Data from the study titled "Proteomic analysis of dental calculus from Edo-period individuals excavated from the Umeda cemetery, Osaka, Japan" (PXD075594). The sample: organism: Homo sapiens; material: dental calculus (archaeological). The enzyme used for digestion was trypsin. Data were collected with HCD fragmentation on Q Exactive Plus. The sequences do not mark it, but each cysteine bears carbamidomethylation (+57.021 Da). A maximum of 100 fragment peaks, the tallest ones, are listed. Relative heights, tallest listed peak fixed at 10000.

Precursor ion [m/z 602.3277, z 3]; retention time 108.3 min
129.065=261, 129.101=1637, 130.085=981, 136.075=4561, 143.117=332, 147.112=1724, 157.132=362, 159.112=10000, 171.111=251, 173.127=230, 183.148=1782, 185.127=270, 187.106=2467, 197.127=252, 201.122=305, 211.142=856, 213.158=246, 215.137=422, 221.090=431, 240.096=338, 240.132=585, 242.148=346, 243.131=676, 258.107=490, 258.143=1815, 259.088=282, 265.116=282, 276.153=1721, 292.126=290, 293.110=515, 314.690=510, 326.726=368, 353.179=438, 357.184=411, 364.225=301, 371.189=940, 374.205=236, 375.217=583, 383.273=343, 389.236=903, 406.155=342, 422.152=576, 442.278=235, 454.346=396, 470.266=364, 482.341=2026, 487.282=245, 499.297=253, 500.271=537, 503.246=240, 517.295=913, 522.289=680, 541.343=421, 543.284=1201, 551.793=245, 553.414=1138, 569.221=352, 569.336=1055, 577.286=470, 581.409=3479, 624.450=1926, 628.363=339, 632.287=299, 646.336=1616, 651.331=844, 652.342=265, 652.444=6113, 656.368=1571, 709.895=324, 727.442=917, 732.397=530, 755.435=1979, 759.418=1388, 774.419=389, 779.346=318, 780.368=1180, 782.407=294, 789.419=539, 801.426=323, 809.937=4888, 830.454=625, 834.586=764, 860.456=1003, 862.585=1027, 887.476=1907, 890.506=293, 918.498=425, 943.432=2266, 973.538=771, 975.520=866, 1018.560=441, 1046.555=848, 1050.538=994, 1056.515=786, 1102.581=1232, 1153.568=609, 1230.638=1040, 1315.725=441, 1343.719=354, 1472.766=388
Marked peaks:
int. GA	129.07
y1-H2O	129.10
y1-NH3	130.09
imm Y	136.08
int. VA-CO	143.12
y1	147.11
int. AL-CO	157.13
a2	159.11
int. VA	171.11
int. AL	185.13
b2	187.11
int. IV	213.16
int. LE-CO	215.14
int. YG	221.09
int. EQ-H2O	240.10
b3-H2O	240.13
int. QI	242.15
int. LE	243.13
int. EQ	258.11
b3	258.14
y2	276.15
int. YGA	292.13
int. LEQ-H2O	353.18
int. AER	357.18
int. LEQ	371.19
y3	389.24
int. AERI	470.27
y4-NH3	500.27
y4	517.30
b5	543.28
y5	646.34
b6	656.37
y12²⁺	709.90
a7	727.44
b7	755.44
y6	759.42
y13²⁺	774.42
y14-NH3²⁺	801.43
y14²⁺	809.94
y7	830.45
y8	887.48
a8	890.51
b8	918.50
b9	975.52
a10	1018.56
b10	1046.56
y9	1050.54
Possible identities:
1) SVAERIVYGALEQIEK (90%)
Modifications: none | Mass error: -6.5 ppm | Share of listed intensity explained: 57% | Residues whose order the peaks leave open: S1-V2